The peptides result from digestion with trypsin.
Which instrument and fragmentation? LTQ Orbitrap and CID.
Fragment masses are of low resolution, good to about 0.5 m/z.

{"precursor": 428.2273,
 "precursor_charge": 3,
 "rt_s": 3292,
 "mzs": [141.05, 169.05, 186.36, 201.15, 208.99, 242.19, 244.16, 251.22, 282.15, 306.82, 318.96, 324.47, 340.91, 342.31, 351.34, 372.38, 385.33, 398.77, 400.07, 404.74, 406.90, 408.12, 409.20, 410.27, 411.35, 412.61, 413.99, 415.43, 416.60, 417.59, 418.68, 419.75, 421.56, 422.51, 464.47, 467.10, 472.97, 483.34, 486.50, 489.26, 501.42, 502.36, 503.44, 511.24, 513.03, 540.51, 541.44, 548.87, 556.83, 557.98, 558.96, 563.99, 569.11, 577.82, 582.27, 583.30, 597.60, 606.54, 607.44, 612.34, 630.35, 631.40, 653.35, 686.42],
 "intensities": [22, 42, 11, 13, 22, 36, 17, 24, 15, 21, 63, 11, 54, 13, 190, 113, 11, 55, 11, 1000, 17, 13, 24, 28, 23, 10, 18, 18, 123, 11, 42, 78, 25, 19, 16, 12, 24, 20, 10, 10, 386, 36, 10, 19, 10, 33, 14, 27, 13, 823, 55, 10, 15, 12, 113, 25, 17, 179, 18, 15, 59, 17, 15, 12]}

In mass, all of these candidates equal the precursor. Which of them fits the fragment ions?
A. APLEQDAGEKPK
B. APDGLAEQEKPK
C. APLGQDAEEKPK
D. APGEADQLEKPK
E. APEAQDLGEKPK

Answer: C
b and y ions matched in the spectrum: 11 for A, 11 for B, 17 for C, 11 for D and 10 for E.

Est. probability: 0.99
Assigned peaks:
* 141.05 = a2
* 169.05 = b2
* 251.22 = y4++
* 351.34 = y6++
* 372.38 = y3
* 404.74 = y11+++
* 472.97 = y8++
* 501.42 = y4 or y9++
* 557.98 = y10++
* 582.27 = b6
* 583.30 = b6 isotope
* 606.54 = y11++
* 630.35 = y5
* 631.40 = y5 isotope